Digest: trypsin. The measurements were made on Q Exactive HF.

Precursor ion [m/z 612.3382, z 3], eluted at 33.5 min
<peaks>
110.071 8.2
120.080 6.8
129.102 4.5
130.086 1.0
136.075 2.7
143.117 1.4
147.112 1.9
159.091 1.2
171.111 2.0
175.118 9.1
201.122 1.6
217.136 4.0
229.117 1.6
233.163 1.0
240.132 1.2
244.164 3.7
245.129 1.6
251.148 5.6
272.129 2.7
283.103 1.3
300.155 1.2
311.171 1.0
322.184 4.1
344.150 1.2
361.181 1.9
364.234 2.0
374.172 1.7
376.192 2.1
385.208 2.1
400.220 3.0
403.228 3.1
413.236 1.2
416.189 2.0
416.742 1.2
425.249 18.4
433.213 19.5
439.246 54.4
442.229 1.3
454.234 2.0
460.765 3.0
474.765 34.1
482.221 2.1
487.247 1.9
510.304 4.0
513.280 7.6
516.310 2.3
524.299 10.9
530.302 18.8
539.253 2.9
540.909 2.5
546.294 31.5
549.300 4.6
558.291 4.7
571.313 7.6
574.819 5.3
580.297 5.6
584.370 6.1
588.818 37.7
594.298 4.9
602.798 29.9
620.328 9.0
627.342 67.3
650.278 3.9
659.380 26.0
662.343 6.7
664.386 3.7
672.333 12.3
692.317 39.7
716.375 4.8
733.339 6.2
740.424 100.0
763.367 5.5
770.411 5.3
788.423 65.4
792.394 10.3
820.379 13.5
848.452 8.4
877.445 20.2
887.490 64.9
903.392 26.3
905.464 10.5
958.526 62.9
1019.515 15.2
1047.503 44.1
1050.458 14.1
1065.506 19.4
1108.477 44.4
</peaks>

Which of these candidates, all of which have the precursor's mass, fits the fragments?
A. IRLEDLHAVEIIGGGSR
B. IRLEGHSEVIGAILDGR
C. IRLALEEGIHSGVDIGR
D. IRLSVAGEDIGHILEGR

A fits best.

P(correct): 0.99
Interpreted peaks:
  110.071 immonium H
  143.117 internal AV-CO
  171.111 internal AV
  175.118 y1
  201.122 internal DL-CO
  229.117 internal DL
  251.148 internal LH
  300.155 internal AVE
  322.184 internal LHA
  376.192 y4
  413.236 internal AVEI
  416.189 y5-NH3
  433.213 y5
  439.246 b7^2
  474.765 b8^2
  524.299 b9^2
  546.294 y6
  588.818 b10^2
  627.342 b5
  659.380 y7
  740.424 b6
  770.411 y8-H2O
  788.423 y8
  887.490 y9
  958.526 y10